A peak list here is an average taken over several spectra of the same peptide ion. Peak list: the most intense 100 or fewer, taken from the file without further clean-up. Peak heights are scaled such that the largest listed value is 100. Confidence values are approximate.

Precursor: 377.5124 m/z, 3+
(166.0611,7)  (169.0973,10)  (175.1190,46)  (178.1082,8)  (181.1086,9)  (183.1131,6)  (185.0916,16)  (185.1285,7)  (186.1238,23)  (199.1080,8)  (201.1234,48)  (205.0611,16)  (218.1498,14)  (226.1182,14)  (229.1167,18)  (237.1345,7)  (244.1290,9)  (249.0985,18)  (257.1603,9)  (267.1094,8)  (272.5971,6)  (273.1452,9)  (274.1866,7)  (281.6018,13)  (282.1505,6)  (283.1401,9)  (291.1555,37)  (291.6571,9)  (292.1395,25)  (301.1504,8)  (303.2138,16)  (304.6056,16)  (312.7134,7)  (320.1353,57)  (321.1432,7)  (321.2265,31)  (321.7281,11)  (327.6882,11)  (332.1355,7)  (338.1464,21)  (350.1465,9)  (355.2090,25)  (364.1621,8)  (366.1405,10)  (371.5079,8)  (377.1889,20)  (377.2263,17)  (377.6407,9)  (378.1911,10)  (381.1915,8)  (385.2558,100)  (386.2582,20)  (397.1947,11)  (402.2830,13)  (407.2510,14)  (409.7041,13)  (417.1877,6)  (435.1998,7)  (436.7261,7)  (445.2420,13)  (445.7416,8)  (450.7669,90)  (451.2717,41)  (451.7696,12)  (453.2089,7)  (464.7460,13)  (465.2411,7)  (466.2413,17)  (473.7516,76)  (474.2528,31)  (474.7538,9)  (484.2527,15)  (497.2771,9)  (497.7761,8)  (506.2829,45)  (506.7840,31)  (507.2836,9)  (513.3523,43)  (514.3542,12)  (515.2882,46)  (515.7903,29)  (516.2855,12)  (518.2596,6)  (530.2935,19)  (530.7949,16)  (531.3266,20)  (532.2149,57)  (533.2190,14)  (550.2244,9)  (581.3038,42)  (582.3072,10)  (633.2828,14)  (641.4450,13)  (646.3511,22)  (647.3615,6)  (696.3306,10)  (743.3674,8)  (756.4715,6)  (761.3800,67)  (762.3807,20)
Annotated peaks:
y3^2	178.11
y2-NH3	201.12
y2	218.15
y5-H2O^2	282.15
y5^2	291.16
y5^2 13C	291.66
b3-H2O	320.14
b3-H2O 13C	321.14
b3	338.15
internal HPD	350.15
y3	355.21
internal PEH	364.16
precursor-H2O^3	371.51
y7^2	397.19
b4-H2O	417.19
b4	435.20
y4-H2O	466.24
y4	484.25
b5-H2O	532.21
b5-H2O 13C	533.22
b5	550.22
y5	581.30
y5 13C	582.31
y6	696.33
Rank 1: EAHPDPEHAK 0.98
Mods: none
Calculated mass: 1129.5152 Da
Intensity explained: 24%
Species: Escherichia coli

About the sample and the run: The analysed material came from Escherichia coli. These are HCD spectra.